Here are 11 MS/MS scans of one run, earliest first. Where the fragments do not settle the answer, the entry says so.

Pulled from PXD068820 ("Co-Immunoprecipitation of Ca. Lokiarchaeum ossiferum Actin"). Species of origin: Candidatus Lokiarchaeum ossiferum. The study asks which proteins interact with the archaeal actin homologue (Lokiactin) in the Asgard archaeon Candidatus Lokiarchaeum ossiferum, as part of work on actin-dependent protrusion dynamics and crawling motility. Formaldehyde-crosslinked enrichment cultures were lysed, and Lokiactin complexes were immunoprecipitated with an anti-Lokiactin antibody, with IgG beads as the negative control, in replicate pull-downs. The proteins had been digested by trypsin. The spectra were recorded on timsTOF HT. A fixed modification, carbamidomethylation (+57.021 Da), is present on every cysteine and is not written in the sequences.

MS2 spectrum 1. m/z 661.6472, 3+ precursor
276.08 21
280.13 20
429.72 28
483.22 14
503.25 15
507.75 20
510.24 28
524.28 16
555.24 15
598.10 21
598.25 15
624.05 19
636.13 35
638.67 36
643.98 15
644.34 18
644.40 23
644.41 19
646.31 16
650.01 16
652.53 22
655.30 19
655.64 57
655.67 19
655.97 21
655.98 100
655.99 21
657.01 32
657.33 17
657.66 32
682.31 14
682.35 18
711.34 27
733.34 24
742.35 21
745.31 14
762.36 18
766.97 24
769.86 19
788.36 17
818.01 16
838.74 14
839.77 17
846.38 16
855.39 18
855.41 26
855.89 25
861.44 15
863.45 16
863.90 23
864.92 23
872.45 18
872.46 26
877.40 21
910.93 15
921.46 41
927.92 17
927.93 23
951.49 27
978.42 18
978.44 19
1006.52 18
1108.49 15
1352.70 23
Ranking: {"KNQEFKTETDSLDGDQK": "good, 90%"}
Peak annotations:
| m/z | ion |
|---|---|
| 762.36 | y7 |
| 877.40 | y8 |
| 978.44 | y9 |
| 742.35 | y13++ |
| 927.92 | y16++ |
| 503.25 | b8++ |
| 711.34 | b12++ |
| 657.33 | y6-H2O |
| 733.34 | y13-H2O++ |
| 483.22 | b4-NH3 |
| 429.72 | b7-H2O++ |
| 788.36 | b14-H2O++ |
| 846.38 | b15-NH3++ |
| 655.64 | parent-H2O+++ |
| 655.98 | parent-NH3+++ |

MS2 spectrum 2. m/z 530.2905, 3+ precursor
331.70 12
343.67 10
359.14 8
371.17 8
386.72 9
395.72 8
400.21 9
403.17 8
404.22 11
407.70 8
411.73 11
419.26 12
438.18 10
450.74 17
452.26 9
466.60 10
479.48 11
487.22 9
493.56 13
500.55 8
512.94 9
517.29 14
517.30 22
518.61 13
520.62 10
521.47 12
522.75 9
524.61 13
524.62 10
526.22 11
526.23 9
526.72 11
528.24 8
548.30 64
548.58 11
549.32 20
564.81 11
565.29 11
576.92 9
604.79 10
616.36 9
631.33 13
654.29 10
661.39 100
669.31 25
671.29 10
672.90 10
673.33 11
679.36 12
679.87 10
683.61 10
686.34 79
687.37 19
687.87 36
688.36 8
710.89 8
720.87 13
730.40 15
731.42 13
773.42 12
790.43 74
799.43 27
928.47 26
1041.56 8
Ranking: {"SKIDQNLEIESGKK": "good, 90%"}
Peak annotations:
| m/z | ion |
|---|---|
| 419.26 | y4 |
| 548.30 | y5 |
| 661.39 | y6 |
| 790.43 | y7 |
| 395.72 | y7++ |
| 452.26 | y8++ |
| 687.37 | y12++ |
| 686.34 | b6 |
| 343.67 | b6++ |
| 799.43 | b7 |
| 400.21 | b7++ |
| 928.47 | b8 |
| 1041.56 | b9 |
| 386.72 | y7-H2O++ |
| 564.81 | y10-NH3++ |
| 669.31 | b6-NH3 |
| 524.62 | parent-NH3+++ |

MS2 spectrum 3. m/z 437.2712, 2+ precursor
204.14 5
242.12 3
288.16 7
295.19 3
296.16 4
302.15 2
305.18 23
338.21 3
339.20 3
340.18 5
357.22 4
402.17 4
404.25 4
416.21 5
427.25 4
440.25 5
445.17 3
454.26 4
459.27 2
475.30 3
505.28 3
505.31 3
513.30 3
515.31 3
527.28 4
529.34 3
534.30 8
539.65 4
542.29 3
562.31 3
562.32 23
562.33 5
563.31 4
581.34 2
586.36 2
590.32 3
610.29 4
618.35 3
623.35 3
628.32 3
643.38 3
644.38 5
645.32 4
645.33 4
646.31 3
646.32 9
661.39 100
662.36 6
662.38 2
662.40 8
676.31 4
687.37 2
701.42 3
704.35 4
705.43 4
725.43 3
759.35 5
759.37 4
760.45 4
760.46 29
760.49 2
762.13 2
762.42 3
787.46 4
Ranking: {"IVVGTVTGK": "firm, 99%"}
Peak annotations:
| m/z | ion |
|---|---|
| 204.14 | y2 |
| 305.18 | y3 |
| 404.25 | y4 |
| 505.31 | y5 |
| 562.32 | y6 |
| 661.39 | y7 |
| 760.46 | y8 |
| 288.16 | y3-NH3 |
| 643.38 | y7-H2O |

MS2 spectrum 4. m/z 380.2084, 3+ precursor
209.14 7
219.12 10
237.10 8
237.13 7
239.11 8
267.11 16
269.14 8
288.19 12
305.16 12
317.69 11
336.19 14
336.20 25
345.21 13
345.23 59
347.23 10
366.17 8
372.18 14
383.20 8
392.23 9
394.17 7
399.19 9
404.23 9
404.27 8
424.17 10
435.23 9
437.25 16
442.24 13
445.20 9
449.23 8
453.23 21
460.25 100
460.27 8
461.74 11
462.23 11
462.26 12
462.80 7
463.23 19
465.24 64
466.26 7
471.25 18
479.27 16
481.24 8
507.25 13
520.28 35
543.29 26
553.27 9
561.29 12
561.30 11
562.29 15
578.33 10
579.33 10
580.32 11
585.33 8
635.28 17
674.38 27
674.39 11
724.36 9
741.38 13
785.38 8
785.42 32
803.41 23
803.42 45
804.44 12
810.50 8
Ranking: {"VVHELTDGIR": "firm, 99%"}
Peak annotations:
| m/z | ion |
|---|---|
| 345.23 | y3 |
| 460.25 | y4 |
| 561.30 | y5 |
| 674.38 | y6 |
| 803.42 | y7 |
| 520.28 | y9++ |
| 336.20 | b3 |
| 465.24 | b4 |
| 578.33 | b5 |
| 442.24 | y4-H2O |
| 543.29 | y5-H2O |
| 785.42 | y7-H2O |
| 461.74 | y8-H2O++ |
| 462.23 | y8-NH3++ |
| 481.24 | int. HELT |

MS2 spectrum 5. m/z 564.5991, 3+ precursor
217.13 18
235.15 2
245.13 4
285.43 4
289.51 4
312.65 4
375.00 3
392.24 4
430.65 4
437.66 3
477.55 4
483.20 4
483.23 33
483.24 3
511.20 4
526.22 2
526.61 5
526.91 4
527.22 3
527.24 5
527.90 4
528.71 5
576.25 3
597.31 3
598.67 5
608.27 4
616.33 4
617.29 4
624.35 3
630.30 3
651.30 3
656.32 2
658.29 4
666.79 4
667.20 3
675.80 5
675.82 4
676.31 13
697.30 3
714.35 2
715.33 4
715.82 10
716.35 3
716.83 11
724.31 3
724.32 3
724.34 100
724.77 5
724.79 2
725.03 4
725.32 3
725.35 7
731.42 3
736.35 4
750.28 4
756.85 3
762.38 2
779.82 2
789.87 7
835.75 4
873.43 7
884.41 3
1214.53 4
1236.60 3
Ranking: {"IMPNSNYHCDLISK": "tentative, 60%", "something unlisted": "tentative, 40%"}
Peak annotations:
| m/z | ion |
|---|---|
| 675.80 | y11++ |
| 724.34 | y12++ |
| 483.23 | y12+++ |
| 789.87 | y13++ |
| 245.13 | b2 |
| 715.33 | y12-H2O++ |
| 715.82 | y12-NH3++ |
| 526.22 | b5-NH3 |
| 217.13 | a2 |

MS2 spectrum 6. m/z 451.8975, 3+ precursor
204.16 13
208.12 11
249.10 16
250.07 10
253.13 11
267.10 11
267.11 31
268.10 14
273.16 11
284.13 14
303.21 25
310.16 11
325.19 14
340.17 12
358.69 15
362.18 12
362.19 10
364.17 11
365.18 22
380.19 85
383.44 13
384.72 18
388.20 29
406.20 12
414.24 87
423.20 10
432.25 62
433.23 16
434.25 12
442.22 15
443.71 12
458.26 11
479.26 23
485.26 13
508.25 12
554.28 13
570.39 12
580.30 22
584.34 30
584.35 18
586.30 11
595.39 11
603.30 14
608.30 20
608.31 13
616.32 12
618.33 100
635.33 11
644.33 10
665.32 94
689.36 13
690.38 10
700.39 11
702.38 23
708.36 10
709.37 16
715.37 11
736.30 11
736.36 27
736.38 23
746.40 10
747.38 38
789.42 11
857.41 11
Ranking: {"EHIVEGAWEVGK": "firm, 99%"}
Peak annotations:
| m/z | ion |
|---|---|
| 303.21 | y3 |
| 432.25 | y4 |
| 618.33 | y5 |
| 689.36 | y6 |
| 746.40 | y7 |
| 267.11 | b2 |
| 380.19 | b3 |
| 479.26 | b4 |
| 608.31 | b5 |
| 665.32 | b6 |
| 736.36 | b7 |
| 414.24 | y4-H2O |
| 208.12 | y4-NH3++ |
| 365.18 | y7-NH3++ |
| 857.41 | y8-H2O |
| 249.10 | b2-H2O |
| 362.18 | b3-H2O |

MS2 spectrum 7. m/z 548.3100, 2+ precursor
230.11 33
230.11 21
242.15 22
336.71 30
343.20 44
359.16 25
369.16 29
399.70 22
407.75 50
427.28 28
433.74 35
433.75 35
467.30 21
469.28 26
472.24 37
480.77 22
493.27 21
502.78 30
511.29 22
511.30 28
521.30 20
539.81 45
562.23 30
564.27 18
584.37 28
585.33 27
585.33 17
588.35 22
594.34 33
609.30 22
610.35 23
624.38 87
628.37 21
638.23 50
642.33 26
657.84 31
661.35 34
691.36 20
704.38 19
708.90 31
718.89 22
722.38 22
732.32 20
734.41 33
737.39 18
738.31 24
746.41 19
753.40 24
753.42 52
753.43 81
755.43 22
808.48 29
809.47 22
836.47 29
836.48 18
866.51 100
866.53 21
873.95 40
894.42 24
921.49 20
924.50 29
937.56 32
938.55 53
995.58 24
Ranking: {"TGALEIHIGGK": "firm, 99%"}
Peak annotations:
| m/z | ion |
|---|---|
| 511.30 | y5 |
| 624.38 | y6 |
| 753.42 | y7 |
| 866.51 | y8 |
| 433.75 | y8++ |
| 937.56 | y9 |
| 469.28 | y9++ |
| 230.11 | b3 |
| 343.20 | b4 |
| 472.24 | b5 |
| 585.33 | b6 |
| 722.38 | b7 |
| 704.38 | b7-H2O |
| 242.15 | int. GAL |

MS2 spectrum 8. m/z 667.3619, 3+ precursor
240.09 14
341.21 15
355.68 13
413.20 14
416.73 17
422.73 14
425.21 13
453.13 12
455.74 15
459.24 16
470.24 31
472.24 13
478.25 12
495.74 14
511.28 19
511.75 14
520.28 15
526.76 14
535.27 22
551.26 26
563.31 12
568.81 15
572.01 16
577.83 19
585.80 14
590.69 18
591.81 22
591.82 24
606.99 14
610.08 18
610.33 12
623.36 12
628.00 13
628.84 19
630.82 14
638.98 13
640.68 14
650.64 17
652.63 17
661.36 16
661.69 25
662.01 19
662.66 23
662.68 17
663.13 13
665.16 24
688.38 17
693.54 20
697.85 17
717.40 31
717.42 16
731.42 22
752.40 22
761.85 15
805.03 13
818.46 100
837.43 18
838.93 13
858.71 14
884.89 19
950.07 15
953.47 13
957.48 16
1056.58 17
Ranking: {"REQGKVEQNITQLVMAR": "good, 90%"}
Peak annotations:
| m/z | ion |
|---|---|
| 717.42 | y6 |
| 818.46 | y7 |
| 478.25 | b8++ |
| 535.27 | b9++ |
| 591.82 | b10++ |
| 459.24 | y4-NH3 |
| 526.76 | b9-NH3++ |
| 697.85 | b12-NH3++ |
| 661.36 | parent-H2O+++ |
| 661.69 | parent-NH3+++ |

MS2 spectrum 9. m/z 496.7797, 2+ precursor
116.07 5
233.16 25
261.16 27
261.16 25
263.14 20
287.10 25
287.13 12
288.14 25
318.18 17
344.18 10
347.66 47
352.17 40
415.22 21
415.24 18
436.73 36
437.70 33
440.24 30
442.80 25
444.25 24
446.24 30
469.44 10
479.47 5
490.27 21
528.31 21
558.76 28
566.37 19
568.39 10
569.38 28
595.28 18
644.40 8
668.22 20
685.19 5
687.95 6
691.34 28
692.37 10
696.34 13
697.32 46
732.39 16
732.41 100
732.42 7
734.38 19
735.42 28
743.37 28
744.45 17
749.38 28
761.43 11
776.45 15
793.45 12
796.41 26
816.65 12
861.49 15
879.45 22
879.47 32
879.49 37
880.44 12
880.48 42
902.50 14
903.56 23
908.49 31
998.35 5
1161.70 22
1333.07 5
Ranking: {"IFGFLPGNK": "firm, 99%"}
Peak annotations:
| m/z | ion |
|---|---|
| 415.22 | y4 |
| 528.31 | y5 |
| 879.47 | y8 |
| 440.24 | y8++ |
| 261.16 | b2 |
| 318.18 | b3 |
| 732.41 | b7 |
| 233.16 | a2 |

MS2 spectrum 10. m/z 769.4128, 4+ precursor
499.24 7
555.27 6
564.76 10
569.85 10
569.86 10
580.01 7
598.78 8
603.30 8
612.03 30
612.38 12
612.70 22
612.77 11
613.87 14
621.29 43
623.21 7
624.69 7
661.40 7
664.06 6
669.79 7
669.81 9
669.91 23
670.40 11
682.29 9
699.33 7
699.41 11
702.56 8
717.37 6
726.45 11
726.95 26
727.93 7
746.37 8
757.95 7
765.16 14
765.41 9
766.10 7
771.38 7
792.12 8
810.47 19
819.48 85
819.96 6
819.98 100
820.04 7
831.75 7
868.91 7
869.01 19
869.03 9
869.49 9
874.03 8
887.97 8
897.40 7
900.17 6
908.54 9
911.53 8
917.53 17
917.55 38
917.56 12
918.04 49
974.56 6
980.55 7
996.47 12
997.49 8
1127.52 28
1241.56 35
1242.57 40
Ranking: {"VYLRDEYGMNPVGEILSPTLKPELGRK": "good, 90%"}
Peak annotations:
| m/z | ion |
|---|---|
| 699.41 | y6 |
| 569.85 | y10++ |
| 669.91 | y12++ |
| 726.45 | y13++ |
| 819.48 | y15++ |
| 869.01 | y16++ |
| 917.55 | y17++ |
| 612.03 | y17+++ |
| 974.56 | y18++ |
| 996.47 | b8 |
| 1127.52 | b9 |
| 1241.56 | b10 |
| 621.29 | b10++ |
| 669.81 | b11++ |
| 868.91 | b15++ |
| 810.47 | y7-NH3 |
| 661.40 | y12-NH3++ |
| 908.54 | y17-H2O++ |
| 612.77 | b10-NH3++ |
| 765.16 | parent-NH3++++ |
| 765.41 | parent-NH3++++ isotope |
| 819.98 | y15++ isotope |
| 918.04 | y17++ isotope |
| 1242.57 | b10 isotope |

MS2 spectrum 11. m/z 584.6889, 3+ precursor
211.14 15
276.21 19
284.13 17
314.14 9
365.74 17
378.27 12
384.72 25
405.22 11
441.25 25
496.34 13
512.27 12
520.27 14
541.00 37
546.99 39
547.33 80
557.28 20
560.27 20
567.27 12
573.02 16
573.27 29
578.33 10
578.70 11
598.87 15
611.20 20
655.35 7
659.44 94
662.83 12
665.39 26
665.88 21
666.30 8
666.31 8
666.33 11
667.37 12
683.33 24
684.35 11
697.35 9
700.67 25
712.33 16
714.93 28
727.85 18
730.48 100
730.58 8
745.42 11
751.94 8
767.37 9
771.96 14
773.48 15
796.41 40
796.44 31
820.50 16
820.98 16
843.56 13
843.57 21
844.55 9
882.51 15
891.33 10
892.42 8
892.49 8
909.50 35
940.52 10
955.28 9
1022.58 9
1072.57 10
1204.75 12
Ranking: {"IPLVDSNGILAGLITKK": "good, 90%"}
Peak annotations:
| m/z | ion |
|---|---|
| 659.44 | y6 |
| 730.48 | y7 |
| 365.74 | y7++ |
| 843.57 | y8 |
| 665.39 | y13++ |
| 714.93 | y14++ |
| 546.99 | y16+++ |
| 211.14 | b2 |
| 796.41 | b8 |
| 909.50 | b9 |
| 1022.58 | b10 |
| 598.87 | y12-H2O++ |
| 892.49 | b9-NH3 |
| 578.70 | parent-H2O+++ |
| 512.27 | int. PLVDS |